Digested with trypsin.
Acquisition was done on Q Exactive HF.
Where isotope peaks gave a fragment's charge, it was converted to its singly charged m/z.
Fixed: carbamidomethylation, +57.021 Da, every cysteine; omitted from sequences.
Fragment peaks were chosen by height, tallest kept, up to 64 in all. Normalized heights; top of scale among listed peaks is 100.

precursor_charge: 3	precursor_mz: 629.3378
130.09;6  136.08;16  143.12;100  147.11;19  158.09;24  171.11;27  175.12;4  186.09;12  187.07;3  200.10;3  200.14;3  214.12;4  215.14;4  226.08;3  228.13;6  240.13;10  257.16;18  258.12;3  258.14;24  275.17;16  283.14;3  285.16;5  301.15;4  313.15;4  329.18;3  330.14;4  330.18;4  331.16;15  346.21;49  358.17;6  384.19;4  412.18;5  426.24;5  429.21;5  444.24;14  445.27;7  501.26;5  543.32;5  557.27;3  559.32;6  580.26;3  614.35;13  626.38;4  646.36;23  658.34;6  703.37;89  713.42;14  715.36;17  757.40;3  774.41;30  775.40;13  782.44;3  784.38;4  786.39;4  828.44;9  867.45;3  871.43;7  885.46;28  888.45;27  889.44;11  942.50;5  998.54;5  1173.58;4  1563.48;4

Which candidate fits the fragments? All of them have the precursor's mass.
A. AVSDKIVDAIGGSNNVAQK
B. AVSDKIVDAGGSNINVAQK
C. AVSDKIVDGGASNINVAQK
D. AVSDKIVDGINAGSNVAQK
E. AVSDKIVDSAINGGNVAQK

AVSDKIVDGINAGSNVAQK, labeled D. Ion types: b and y; matched: 12 for A, 12 for B, 14 for C, 18 for D and 12 for E.

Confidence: near certain, 99%
Annotated peaks: {"147.11": "y1+", "275.17": "y2+", "346.21": "y3+", "445.27": "y4+", "559.32": "y5+", "646.36": "y6+", "703.37": "y7+", "774.41": "y8+", "888.45": "y9+", "1173.58": "y12+", "171.11": "b2+", "258.14": "b3+", "501.26": "b5+", "614.35": "b6+", "713.42": "b7+", "828.44": "b8+", "885.46": "b9+", "998.54": "b10+", "130.09": "y1-NH3+", "257.16": "y2-H2O+", "329.18": "y3-NH3+", "871.43": "y9-NH3+", "240.13": "b3-H2O+", "867.45": "b9-H2O+", "143.12": "a2+", "158.09": "int. NA-CO", "186.09": "int. NA", "200.10": "int. AQ", "214.12": "int. NV", "228.13": "int. IN", "285.16": "int. GIN", "301.15": "int. SNV", "313.15": "int. SDK-H2O", "330.14": "int. NAGS", "331.16": "int. SDK", "358.17": "int. GSNV", "444.24": "int. SDKI"}